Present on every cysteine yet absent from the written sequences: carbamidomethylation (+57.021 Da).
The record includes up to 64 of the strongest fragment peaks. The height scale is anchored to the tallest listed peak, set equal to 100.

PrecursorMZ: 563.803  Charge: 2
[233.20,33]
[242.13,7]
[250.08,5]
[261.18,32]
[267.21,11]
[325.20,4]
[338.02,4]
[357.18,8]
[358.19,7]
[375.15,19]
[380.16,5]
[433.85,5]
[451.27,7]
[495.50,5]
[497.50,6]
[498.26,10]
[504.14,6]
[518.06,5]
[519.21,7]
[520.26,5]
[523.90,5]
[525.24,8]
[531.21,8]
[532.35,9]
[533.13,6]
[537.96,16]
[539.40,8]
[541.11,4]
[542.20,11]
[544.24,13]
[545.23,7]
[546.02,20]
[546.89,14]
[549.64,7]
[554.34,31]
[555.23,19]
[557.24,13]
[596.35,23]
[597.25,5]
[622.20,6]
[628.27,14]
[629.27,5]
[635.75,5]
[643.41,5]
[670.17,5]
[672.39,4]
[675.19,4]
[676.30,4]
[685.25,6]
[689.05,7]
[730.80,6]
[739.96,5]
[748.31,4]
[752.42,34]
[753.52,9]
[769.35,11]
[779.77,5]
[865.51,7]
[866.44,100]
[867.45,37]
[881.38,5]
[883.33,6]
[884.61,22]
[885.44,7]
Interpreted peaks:
* 866.44 = y7
* 867.45 = y7 isotope
* 752.42 = y6
* 233.20 = a2
* 261.18 = b2
* 554.34 = precursor-H2O++
* 375.15 = b3
* 544.24 = b4-NH3
* 267.21 = y2
* 753.52 = y6 isotope
* 357.18 = b3-H2O
* 451.27 = y4
First choice: FINWDAINK[+6.0201]
P(correct): 99%
Other contenders: none
Elemental formula: C47[13C]6H77N13O14 | Intensity explained: 45% | Protein match: Dermokine (Dmkn, Q6P253) | Taxon: Mus musculus | Observed mass: 1125.591 Da | Residues the ladder does not order: F1-I2, W4-D5, A6-I7, N8-K9

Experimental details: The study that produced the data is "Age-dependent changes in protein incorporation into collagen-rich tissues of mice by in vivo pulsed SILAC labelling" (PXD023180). organism=Mus musculus. Enzyme used for proteolysis: trypsin. The fragments were produced by CID. Fragment m/z values are accurate only to about 0.5.